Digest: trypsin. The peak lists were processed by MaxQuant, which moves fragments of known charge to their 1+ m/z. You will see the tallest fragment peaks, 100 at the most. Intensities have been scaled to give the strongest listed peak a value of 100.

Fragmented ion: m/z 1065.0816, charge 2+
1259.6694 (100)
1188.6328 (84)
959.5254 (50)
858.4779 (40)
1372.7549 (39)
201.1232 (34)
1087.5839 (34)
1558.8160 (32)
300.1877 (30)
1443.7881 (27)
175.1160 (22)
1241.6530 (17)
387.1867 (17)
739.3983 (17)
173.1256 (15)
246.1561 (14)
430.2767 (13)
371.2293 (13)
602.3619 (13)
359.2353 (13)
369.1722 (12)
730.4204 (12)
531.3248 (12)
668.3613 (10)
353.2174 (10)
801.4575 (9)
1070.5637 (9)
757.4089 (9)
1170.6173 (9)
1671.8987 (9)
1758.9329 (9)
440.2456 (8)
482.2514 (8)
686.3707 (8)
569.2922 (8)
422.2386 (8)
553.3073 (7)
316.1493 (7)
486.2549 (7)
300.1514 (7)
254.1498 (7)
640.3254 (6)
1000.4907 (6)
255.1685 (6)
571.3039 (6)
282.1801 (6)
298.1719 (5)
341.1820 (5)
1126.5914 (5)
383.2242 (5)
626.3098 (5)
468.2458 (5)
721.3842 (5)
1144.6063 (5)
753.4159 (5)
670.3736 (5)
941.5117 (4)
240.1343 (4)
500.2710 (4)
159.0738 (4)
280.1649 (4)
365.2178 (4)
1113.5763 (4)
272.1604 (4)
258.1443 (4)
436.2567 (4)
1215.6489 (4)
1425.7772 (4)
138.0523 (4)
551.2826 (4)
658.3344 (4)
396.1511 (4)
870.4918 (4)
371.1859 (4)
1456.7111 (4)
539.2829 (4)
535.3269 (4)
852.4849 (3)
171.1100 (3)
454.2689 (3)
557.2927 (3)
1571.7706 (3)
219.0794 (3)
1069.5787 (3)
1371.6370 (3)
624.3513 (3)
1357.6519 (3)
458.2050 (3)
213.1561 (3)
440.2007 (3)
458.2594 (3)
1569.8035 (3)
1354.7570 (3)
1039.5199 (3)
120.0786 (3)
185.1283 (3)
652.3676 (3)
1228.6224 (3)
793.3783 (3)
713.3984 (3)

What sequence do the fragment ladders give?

A neutral mass of 2128.149 Da follows from the precursor at m/z 1065.0816 with charge 2+.

y-ion series, C-terminus onward, starting at 19.018 (water plus a proton):
y1 175.1160: +156.0982 = R
y2 246.1561: +71.0401 = A
y3 359.2353: +113.0792 = L/I
y4 430.2767: +71.0414 = A
y5 531.3248: +101.0481 = T
y6 602.3619: +71.0371 = A
y7 730.4204: +128.0585 = Q
y8 801.4575: +71.0371 = A
y9 858.4779: +57.0204 = G
y10 959.5254: +101.0475 = T
y11 1087.5839: +128.0585 = Q
y12 1188.6328: +101.0489 = T
y13 1259.6694: +71.0366 = A
y14 1372.7549: +113.0855 = L/I
y15 1443.7881: +71.0332 = A
y16 1558.8160: +115.0279 = D
y17 1671.8987: +113.0827 = L/I
y18 1758.9329: +87.0342 = S
Taking the last y ion from MH+ leaves 370.22 = a gap, not read here

Take a proton (1.007) as the start and read the b series from the N-terminus:
b2 201.1232: +200.1159 = a gap consistent with L/I + S, or T + V
b3 300.1877: +99.0645 = V
b4 371.2293: +71.0416 = A
b5 458.2594: +87.0301 = S
b7 686.3707: +228.1113 = a gap consistent with D + L/I, or E + V, or M + P
b8 757.4089: +71.0382 = A
b9 870.4918: +113.0829 = L/I

The steps fix <200.1159>VASLDALATQTGAQATALAR, where a mass stands for residues that they leave open. I and L are not distinguished.

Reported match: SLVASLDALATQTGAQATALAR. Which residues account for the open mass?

200.1159 Da is SL, whose residues add up to 200.116.
Total: 2128.149 Da calculated, 2128.149 Da from the precursor.

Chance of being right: 99%
What each peak is:
1259.6694 y13
1188.6328 y12
959.5254 y10
858.4779 y9
1372.7549 y14
201.1232 b2
1087.5839 y11
1558.8160 y16
300.1877 b3
1443.7881 y15
175.1160 y1
1241.6530 y13-H2O
387.1867 internal-ASLD
739.3983 b8-H2O
173.1256 a2
246.1561 y2
430.2767 y4
371.2293 b4
602.3619 y6
359.2353 y3
730.4204 y7
531.3248 y5
668.3613 b7-H2O
353.2174 b4-H2O
801.4575 y8
1070.5637 y11-NH3
757.4089 b8
1671.8987 y17
1758.9329 y18
440.2456 b5-H2O
686.3707 b7
316.1493 internal-SLD
300.1514 internal-LDA
254.1498 internal-ASL-H2O
282.1801 b3-H2O
240.1343 internal-VAS-H2O
159.0738 internal-AS
272.1604 internal-ASL
258.1443 internal-VAS
1425.7772 y15-H2O
870.4918 b9
371.1859 internal-DALA
852.4849 b9-H2O
171.1100 internal-VA
1069.5787 y11-H2O
213.1561 internal-LV
458.2594 b5
185.1283 internal-AL
713.3984 y7-NH3